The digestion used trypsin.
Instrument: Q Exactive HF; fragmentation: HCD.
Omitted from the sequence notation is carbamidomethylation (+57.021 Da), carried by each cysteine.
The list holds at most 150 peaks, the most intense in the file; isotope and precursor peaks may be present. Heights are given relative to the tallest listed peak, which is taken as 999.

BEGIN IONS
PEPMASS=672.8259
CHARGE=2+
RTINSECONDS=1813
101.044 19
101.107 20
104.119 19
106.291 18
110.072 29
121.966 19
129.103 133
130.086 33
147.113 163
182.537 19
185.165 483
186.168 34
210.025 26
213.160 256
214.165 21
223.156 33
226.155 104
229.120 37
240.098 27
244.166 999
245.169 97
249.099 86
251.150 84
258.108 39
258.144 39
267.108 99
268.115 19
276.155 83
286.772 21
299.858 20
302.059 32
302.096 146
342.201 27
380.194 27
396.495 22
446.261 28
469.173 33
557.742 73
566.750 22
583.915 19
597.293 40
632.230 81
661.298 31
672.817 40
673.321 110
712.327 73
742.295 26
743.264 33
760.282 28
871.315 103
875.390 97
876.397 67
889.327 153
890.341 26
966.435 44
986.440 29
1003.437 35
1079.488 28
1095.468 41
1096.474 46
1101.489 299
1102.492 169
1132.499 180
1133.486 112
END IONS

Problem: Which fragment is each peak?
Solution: 147.11 [y1]; 244.17 [y2]; 597.29 [y5]; 712.33 [y6]; 875.39 [y7]; 1003.44 [y8]; 1132.50 [y9]; 566.75 [y9++]; 213.16 [b2]; 342.20 [b3]; 1101.49 [b9]; 129.10 [y1-H2O]; 130.09 [y1-NH3]; 226.16 [y2-H2O]; 557.74 [y9-H2O++]; 185.17 [a2]; 229.12 [int(VE)]; 240.10 [int(EQ-H2O)]; 258.11 [int(EQ)]; 101.11 [imm K]; 110.07 [imm H]; 186.17 [a2 isotope]; 214.17 [b2 isotope]; 245.17 [y2 isotope]; 876.40 [y7 isotope]; 1102.49 [b9 isotope]

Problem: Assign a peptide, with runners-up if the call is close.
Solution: LVEQYDTHDPK - confident, 99%

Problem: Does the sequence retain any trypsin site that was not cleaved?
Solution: Zero missed sites.

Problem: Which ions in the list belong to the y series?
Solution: y1, y2, y5, y6, y7, y8 and y9.

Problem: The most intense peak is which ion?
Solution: Peak m/z 244.166 -> y2: the last 2 residues (PK), charge 1+.